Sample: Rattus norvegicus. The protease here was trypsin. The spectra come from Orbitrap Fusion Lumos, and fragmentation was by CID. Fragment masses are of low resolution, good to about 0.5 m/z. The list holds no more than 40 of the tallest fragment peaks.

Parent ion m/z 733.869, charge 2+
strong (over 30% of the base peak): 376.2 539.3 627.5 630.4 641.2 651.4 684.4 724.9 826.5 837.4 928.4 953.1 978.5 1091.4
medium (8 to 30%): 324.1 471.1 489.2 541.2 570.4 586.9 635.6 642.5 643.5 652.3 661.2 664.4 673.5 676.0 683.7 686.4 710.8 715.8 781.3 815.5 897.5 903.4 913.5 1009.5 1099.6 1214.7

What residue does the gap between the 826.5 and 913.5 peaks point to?
The step is 87.0; serine (S) has residue mass 87.0 and matches it.

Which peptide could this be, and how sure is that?
[TMT6plex]-ATEVPVSWDSF
Confidence in the match: 99%

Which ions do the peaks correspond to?
b4 = 630.4, y5 = 641.2, precursor-18(2+) = 724.9, b6 = 826.5, y7 = 837.4, b7 = 913.5, b8 = 1099.6, b9 = 1214.7

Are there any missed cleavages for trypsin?
No, none.

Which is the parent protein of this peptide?
Gelsolin (Gsn, Q68FP1), residues 198 to 208.

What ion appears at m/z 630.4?
m/z 630.4 is assigned as b4, that is, the first 4 residues (ATEV), charge 1+.